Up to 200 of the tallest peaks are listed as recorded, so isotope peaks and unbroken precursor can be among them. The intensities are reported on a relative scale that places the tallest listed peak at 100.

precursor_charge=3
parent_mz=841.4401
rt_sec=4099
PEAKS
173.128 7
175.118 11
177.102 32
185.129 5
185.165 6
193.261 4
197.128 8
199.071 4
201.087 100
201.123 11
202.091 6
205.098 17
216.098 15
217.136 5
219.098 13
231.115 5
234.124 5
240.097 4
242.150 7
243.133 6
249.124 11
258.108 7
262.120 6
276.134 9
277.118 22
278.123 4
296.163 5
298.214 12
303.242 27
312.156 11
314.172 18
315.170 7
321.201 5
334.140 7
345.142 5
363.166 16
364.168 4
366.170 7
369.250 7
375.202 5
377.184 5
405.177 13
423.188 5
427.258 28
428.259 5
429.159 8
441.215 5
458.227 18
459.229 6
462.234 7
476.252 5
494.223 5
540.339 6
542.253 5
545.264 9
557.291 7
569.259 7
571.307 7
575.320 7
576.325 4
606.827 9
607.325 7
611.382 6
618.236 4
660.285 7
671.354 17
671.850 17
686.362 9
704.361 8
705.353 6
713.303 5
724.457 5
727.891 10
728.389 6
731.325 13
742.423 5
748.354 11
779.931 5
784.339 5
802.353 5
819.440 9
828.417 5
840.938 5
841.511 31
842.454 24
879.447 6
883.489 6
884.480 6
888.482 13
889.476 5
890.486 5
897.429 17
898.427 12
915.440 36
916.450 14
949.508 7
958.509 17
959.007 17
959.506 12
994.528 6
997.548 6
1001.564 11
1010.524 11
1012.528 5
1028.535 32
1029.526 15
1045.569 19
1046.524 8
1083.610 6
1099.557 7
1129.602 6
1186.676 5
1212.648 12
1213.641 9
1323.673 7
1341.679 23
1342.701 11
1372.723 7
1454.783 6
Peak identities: 219.10 y2 +EA, 366.17 y3 +F, 423.19 y4 +G, 494.22 y5 +A, 201.12 b2 +IS, 458.23 b4 +EQ, 545.26 b5 +S, 660.29 b6 +D, 731.33 b7 +A, 915.44 b8 +K[Propionyl], 1028.54 b9 +L, 1212.65 b10 +K[Propionyl], 606.83 b10 2+, 1341.68 b11 +E, 671.35 b11 2+, 1454.78 b12 +I, 727.89 b12 2+, 958.51 b16 2+, 201.09 y2-H2O, 405.18 y4-H2O, 312.16 b3-H2O, 713.30 b7-H2O, 897.43 b8-H2O, 1010.52 b9-H2O, 1323.67 b11-H2O, 819.44 b14-NH3 2+, 949.51 b16-H2O 2+, 173.13 a2, 177.10 internal GF-CO, 185.13 internal LA, 205.10 internal GF, 216.10 internal QS, 234.12 internal NF-CO, 240.10 internal EQ-H2O, 242.15 internal LAG, 243.13 internal EI, 249.12 internal FE-CO, 258.11 internal EQ, 262.12 internal NF, 276.13 internal AGF, 277.12 internal FE, 296.16 internal K[Propionyl]E-H2O, 298.21 internal K[Propionyl]L, 314.17 internal K[Propionyl]E, 315.17 internal VTN, 334.14 internal GFE, 345.14 internal SEQ, 363.17 internal TNF, 369.25 internal AK[Propionyl]L, 375.20 internal NFL, 427.26 internal LK[Propionyl]E, 462.23 internal VTNF, 476.25 internal TNFL, 540.34 internal LK[Propionyl]EI, 611.38 internal K[Propionyl]LK[Propionyl]E, 202.09 y2-H2O isotope, 278.12 internal FE isotope, 364.17 internal TNF isotope, 428.26 internal LK[Propionyl]E isotope, 459.23 b4 isotope, 607.33 b10 2+ isotope, 671.85 b11 2+ isotope, 728.39 b12 2+ isotope, 898.43 b8-H2O isotope, 916.45 b8 isotope, 959.01 b16 2+ isotope, 959.51 b16 2+ 2nd isotope, 1213.64 b10 isotope
Match: ISEQSDAK[Propionyl]LK[Propionyl]EIVTNFLAGFEA - 90%
PTMs: propionylation on K8 and propionylation on K10 | Formula: C114H180N26O38 | Calculated monoisotopic mass: 2521.2952 Da | Bonds covered: 15 of 21 | Species: Homo sapiens | Neutral mass: 2521.298 Da | Order not shown by the fragments: I1-S2, E3-Q4, V13-F16, E21-A22

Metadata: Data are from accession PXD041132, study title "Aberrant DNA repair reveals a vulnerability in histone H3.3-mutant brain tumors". Species sampled: Homo sapiens. Conditions of this sample: strain: U2OS; material: cells (histone gel bands from total extract). For digestion, trypsin was used. The fragmentation method was HCD, and the measurements were made on Q Exactive HF.